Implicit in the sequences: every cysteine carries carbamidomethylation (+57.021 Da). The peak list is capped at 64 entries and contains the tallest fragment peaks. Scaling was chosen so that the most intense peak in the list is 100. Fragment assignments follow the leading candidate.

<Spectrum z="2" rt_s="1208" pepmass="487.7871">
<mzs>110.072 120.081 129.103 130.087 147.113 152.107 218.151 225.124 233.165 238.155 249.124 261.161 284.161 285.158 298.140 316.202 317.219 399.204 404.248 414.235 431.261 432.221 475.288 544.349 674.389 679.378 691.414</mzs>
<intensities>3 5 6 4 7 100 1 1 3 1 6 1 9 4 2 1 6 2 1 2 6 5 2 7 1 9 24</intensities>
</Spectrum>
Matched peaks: 147.11 = y1+ +K, 317.22 = y3+ +GL, 431.26 = y4+ +N, 544.35 = y5+ +I, 691.41 = y6+ +F, 284.16 = b2+ +SK(+68.03), 129.10 = y1-H2O+, 130.09 = y1-NH3+, 414.24 = y4-NH3+, 674.39 = y6-NH3+, 285.16 = int(ING), 432.22 = int(FING), 120.08 = immonium F
Potential peptides: {"SK(+68.03)FINGLK": "probable"}
Monoisotopic mass: 973.5597 Da; Mass error: -0.0 ppm; Bonds covered: 5 of 7; Cleavage: one end was not made by the enzyme

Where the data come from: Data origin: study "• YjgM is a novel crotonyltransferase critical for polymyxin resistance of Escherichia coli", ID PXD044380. Organism(s): Escherichia coli. Sample details: material: whole-cell protein; genotype: wild type; extract: crotonyl-lysine peptide enrichment. Proteolysis was carried out with trypsin. Instrument and fragmentation method: Q Exactive, HCD.